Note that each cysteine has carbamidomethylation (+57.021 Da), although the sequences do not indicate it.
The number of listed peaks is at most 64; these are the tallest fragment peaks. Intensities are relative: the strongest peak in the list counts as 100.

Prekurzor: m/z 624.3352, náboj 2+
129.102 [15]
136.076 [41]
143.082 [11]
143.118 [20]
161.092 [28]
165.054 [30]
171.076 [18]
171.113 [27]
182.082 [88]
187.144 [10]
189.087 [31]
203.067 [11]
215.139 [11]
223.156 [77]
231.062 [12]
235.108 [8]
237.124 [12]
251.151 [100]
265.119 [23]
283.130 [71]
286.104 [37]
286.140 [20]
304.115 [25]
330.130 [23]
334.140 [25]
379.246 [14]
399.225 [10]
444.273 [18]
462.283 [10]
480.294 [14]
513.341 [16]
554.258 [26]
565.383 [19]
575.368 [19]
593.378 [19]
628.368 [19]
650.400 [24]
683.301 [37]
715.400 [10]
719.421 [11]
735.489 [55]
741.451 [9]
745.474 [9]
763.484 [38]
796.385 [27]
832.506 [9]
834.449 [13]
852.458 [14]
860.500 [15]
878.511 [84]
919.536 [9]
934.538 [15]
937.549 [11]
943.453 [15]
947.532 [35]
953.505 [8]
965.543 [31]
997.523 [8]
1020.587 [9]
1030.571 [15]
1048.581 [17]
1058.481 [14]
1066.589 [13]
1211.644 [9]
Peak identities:
182.08,y1
283.13,y2
997.52,y9
251.15,b2
379.25,b3
480.29,b4
593.38,b5
650.40,b6
763.48,b7
878.51,b8
965.54,b9
1066.59,b10
265.12,y2-H2O
462.28,b4-H2O
575.37,b5-H2O
745.47,b7-H2O
860.50,b8-H2O
947.53,b9-H2O
1048.58,b10-H2O
223.16,a2
565.38,a5
735.49,a7
937.55,a9
143.12,internal IG-CO
161.09,internal ST-CO
171.08,internal ST-H2O
171.11,internal IG
187.14,internal TI-CO
189.09,internal ST
203.07,internal DS
215.14,internal TI
286.10,internal DST-H2O
286.14,internal GLD
304.12,internal DST
399.23,internal IGLD
136.08,immonium Y
Assignment: HLKTIGLDSTY [confident]
Mods: none
Monoisotopic mass: 1246.6558 Da
Mass error: +0.1 ppm
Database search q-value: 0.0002
Species: Caenorhabditis elegans
Specificity: one end was not made by the enzyme
Order not shown by the fragments: H1-L2

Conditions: The biological source of the sample is Caenorhabditis elegans. Conditions of this sample: strain: syp-4::ha(ie29); gfp::cosa-1(meIs8); genotype: HA-tagged SYP-4, GFP-tagged COSA-1; material: meiotic nuclei from germline; time: young adult (48 hours after L1); medium: peptone-enriched nematode growth medium with E. coli OP50; treatment: bait: anti-HA antibody (SYP-4::HA); extract: anti-HA immunoprecipitation, in-gel digestion. Protein digestion was performed with chymotrypsin.